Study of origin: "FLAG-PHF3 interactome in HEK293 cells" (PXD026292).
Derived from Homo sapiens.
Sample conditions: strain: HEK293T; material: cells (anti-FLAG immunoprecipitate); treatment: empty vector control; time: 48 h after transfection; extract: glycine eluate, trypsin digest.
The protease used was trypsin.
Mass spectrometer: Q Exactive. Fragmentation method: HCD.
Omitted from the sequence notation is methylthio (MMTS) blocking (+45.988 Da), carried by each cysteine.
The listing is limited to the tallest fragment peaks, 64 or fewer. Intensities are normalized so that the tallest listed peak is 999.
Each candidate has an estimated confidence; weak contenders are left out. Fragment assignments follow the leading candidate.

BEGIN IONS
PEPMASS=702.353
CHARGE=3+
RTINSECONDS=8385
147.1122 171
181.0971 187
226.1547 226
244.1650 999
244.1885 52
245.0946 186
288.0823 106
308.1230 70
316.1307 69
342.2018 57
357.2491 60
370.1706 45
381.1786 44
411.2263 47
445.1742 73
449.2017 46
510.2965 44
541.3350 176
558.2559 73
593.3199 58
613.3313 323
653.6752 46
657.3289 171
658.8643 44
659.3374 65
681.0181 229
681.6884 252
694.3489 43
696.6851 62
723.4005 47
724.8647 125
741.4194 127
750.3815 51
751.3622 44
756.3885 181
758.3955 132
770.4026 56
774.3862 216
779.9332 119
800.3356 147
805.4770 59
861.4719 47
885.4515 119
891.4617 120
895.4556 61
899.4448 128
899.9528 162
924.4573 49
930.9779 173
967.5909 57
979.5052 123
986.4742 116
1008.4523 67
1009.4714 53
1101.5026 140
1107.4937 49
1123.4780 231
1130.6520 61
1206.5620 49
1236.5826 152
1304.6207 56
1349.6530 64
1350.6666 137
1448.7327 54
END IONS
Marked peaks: y1 +K 147.1122; y2 +P 244.1650; y3 +L 357.2491; y5 +PS 541.3350; y7 +DN 770.4026; y8 +E 899.4448; y9 +S 986.4742; y10 +D[Cation:Na] 1123.4780; y11 +L 1236.5826; y12 +L 1349.6530; y13 +V 1448.7327; y13++ 724.8647; y16++ +EIV 895.4556; y17++ +A 930.9779; y18++ +P 979.5052; b2 +M[Oxidation]P 245.0946; b3 +A 316.1307; b4 +E 445.1742; b5 +I 558.2559; b6 +V 657.3289; b7 +V 756.3885; y2-H2O 226.1547; b2-CH4SO 181.0971; b4-CH4SO 381.1786; b8-CH4SO 805.4770; parent-CH4SO+++ 681.0181; internal-EIV 342.2018
Candidate sequences:
1. M[Oxidation]PAEIVVLLDSEDNPSLPK, carrying a sodium ion in place of a proton (+21.982 Da) at an undetermined site, probability 90%
Protein: Spindlin interactor and repressor of chromatin-binding protein (SPINDOC, Q9BUA3); Taxon: Homo sapiens